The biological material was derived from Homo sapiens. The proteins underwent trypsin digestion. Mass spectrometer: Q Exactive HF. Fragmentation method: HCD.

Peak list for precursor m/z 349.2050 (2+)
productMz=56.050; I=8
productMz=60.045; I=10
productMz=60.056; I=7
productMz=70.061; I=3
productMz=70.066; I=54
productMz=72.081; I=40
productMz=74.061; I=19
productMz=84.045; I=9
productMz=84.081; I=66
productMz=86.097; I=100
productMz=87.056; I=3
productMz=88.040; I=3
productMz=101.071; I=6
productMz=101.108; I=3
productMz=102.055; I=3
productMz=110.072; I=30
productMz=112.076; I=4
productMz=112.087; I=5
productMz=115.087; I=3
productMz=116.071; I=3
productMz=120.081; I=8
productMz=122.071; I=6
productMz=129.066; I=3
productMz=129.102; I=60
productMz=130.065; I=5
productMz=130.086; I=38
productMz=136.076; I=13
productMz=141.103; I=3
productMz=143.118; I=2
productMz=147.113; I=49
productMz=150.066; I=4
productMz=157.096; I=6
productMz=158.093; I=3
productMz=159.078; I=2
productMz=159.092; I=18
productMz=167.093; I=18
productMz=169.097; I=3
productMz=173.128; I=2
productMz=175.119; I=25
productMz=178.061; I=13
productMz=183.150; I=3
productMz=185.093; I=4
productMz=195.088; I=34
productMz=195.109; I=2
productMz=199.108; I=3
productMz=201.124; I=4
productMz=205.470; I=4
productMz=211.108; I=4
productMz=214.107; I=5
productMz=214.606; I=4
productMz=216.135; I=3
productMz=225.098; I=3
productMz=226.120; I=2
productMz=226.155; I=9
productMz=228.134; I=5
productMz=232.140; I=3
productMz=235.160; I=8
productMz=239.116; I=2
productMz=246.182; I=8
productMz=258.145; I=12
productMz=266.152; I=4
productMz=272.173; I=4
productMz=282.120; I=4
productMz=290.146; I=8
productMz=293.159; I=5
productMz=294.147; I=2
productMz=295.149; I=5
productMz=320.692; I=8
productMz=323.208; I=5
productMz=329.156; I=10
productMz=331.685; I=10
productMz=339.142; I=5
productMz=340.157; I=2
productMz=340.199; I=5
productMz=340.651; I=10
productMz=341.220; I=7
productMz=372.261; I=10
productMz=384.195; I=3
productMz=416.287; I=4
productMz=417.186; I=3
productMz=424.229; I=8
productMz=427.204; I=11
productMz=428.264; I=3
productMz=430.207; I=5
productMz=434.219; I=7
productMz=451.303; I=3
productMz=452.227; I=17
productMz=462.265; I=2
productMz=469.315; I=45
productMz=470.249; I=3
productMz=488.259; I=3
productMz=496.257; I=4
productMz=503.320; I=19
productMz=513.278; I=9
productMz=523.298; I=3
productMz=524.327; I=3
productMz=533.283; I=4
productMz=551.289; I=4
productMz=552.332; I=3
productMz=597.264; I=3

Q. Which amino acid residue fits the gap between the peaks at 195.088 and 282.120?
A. Observed difference: 87.032. Matching residue: serine (S). Residue mass: 87.032.

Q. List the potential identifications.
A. GHSGLVK, 99%

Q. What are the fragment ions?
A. y1 +K 147.113; y2 +V 246.182; y4 +GL 416.287; y5 +S 503.320; y6(2+) +H 320.692; b2 +GH 195.088; b3 +S 282.120; b4 +G 339.142; b5 +L 452.227; b6 +V 551.289; y1-H2O 129.102; y1-NH3 130.086; b5-H2O 434.219; b6-H2O 533.283; a2 167.093; a5 424.229; a6 523.298; precursor-H2O(2+) 340.199; internal-SGL 258.145; imm. S 60.045; imm. V 72.081; imm. K-NH3 84.081; imm. L/I 86.097; imm. K 101.108; imm. H 110.072